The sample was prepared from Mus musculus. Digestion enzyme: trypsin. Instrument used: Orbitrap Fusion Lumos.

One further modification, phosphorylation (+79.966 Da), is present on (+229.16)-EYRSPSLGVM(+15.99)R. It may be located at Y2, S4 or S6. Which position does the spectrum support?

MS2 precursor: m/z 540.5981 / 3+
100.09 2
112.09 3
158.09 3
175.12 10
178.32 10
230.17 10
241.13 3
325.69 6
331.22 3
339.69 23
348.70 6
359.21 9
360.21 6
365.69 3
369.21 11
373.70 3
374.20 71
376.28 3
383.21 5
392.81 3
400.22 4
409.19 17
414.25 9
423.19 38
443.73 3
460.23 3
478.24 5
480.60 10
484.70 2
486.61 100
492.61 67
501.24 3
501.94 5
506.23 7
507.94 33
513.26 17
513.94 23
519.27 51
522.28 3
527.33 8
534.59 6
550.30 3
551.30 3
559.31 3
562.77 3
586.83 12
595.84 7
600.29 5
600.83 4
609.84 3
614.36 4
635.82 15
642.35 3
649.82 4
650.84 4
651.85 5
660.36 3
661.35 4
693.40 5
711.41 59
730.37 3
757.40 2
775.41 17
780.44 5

The modification must be on S4, not on Y2, to fit b3++ at 339.69 and b2 at 522.28. Ion(s) b4++ at 423.19 and y7 at 775.41: match for S4, no match for S6. S4 is the site: (+229.16)-EYRS(+79.97)PSLGVM(+15.99)R.

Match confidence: 99%
Assigned peaks: y1 175.12, y4 478.24, y7 775.41, b1 359.21, b2 522.28, b3++ 339.69, b4++ 423.19, b8++ 600.29, b9++ 649.82, y1-NH3 158.09, y4-CH4SO 414.25, y4-H2O 460.23, y5-CH4SO 527.33, y6-CH4SO 614.36, y7-CH4SO 711.41, y7-H2O 757.40, b3-NH3 661.35, b4-H3PO4++ 374.20, b6-H2O++ 506.23, b7-H2O++ 562.77, b8-H3PO4++ 551.30, b9-H3PO4++ 600.83, a1 331.22, p-H3PO4+++ 507.94, p-CH4SO+++ 519.27, p-H2O+++ 534.59, immonium R-NH3 112.09, intact tag 230.17